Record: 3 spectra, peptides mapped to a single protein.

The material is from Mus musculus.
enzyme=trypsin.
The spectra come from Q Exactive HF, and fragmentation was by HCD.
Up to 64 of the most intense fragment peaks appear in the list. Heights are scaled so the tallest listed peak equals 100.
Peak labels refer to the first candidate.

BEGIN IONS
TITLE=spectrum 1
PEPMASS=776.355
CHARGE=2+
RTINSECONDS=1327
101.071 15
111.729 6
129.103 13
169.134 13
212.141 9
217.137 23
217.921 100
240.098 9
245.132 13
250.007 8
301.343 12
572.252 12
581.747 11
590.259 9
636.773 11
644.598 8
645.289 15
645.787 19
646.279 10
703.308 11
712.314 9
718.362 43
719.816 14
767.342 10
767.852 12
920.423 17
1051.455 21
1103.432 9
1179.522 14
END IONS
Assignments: immonium Q at 101.071; y1-18 at 129.103; a2 at 217.137; b2 at 245.132; y9-17^2 at 581.747; y9^2 at 590.259; b10-18^2 at 636.773; y10-18^2 at 645.289; b10^2 at 645.787; b11^2 at 703.308; y5 at 718.362; y11^2 at 719.816; parent-18^2 at 767.342; parent-17^2 at 767.852; y7 at 920.423; y8 at 1051.455; y9 at 1179.522
Interpretation: IMQQMSDHRYDK, confident, 99%

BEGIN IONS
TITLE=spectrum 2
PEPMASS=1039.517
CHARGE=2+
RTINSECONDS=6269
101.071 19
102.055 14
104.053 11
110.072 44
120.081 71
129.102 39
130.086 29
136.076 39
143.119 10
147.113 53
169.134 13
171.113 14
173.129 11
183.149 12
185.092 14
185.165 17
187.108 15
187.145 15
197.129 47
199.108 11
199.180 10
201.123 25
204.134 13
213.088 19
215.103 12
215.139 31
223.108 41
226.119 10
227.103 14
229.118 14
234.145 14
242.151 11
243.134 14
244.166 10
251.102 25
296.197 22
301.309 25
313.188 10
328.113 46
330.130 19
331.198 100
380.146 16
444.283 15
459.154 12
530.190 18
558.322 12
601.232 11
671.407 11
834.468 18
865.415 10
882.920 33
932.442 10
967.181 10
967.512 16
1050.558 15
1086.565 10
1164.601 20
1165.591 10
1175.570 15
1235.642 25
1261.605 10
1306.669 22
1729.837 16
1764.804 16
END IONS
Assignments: immonium M at 104.053; y1-18 at 129.102; y1-17 at 130.086; immonium Y at 136.076; y1 at 147.113; int TV-28 at 173.129; int PS at 185.092; a2 at 187.145; b2-18 at 197.129; int TV at 201.123; int PD at 213.088; b2 at 215.139; y2 at 234.145; b3-18 at 296.197; y3-18 at 313.188; int PDD at 328.113; y3 at 331.198; y4 at 444.283; int PDDM at 459.154; int PDDMA at 530.190; y5 at 558.322; int PDDMAA at 601.232; y6 at 671.407; y7 at 834.468; y16^2 at 882.920; y17^2 at 932.442; y9 at 1050.558; y10 at 1164.601; y11 at 1235.642; y12 at 1306.669; b16-18 at 1729.837; y16 at 1764.804
Interpretation: LTVPDDMAANCIYLNIPSK, confident, 99%

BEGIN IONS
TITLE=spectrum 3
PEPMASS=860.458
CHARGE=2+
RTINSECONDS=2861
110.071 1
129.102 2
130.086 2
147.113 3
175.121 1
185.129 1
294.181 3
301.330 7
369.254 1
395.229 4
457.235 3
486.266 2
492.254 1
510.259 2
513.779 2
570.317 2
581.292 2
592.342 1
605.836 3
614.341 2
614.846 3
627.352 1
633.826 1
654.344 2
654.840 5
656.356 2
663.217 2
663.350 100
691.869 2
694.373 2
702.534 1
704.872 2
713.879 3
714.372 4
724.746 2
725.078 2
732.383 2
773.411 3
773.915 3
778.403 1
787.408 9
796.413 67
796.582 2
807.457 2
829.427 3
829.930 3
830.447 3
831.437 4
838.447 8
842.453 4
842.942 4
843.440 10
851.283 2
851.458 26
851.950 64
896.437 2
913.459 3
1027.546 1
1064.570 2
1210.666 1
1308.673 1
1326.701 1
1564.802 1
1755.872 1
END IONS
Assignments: y1-18 at 129.102; y1-17 at 130.086; y1 at 147.113; int LA at 185.129; y2 at 294.181; y3 at 395.229; b8^2 at 457.235; y4 at 510.259; b9^2 at 513.779; b10^2 at 570.317; y5 at 581.292; b11^2 at 605.836; b12-18^2 at 654.344; b12-17^2 at 654.840; b5 at 656.356; b12^2 at 663.350; y6 at 694.373; b13-18^2 at 704.872; b13^2 at 713.879; y14-18^2 at 773.411; y14-18^2 13C at 773.915; b14-18^2 at 778.403; b14^2 at 787.408; y7 at 807.457; parent-18^2 at 851.458; parent-17^2 at 851.950; b8-17 at 896.437; b8 at 913.459; y10 at 1064.570; b11 at 1210.666; b12-17 at 1308.673
Interpretation: RTNQRGAEILADTFK, confident, 99%

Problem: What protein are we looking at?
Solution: N(G),N(G)-dimethylarginine dimethylaminohydrolase 1 (Ddah1, Q9CWS0).

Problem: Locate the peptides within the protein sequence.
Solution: RTNQRGAEILADTFK (145-159), IMQQMSDHRYDK (200-211), LTVPDDMAANCIYLNIPSK (212-230).

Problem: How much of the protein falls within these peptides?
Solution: The peptides cover 46 of the 285 residues, i.e. 16%.